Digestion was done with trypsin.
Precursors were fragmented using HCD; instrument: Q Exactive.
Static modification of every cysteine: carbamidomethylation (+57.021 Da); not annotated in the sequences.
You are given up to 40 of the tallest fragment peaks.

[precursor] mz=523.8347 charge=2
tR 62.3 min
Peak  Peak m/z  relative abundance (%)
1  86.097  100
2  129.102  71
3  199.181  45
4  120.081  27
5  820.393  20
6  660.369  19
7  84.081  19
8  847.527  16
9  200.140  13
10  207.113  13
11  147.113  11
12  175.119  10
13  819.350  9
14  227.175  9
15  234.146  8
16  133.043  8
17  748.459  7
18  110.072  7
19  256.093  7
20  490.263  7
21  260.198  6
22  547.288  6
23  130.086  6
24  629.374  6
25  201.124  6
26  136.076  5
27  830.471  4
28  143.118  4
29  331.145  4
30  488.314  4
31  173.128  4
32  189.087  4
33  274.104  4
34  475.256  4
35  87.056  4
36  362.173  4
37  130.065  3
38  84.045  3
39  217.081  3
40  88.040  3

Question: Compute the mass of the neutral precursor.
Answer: 1045.655 Da; that is (m/z − 1.00728) times 2.

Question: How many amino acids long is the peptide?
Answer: It has 9 residues.

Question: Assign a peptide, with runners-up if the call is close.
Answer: AKVDFILLK - 0.99

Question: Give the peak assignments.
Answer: 84.081 immonium K-NH3, 86.097 immonium L/I, 88.040 immonium D, 120.081 immonium F, 129.102 y1-H2O, 130.086 y1-NH3, 147.113 y1, 200.140 b2, 260.198 y2, 362.173 internal VDF, 475.256 internal VDFI, 488.314 y8++, 490.263 internal KVDF, 748.459 y6, 847.527 y7

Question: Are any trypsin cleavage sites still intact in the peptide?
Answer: After K2; 1 in total.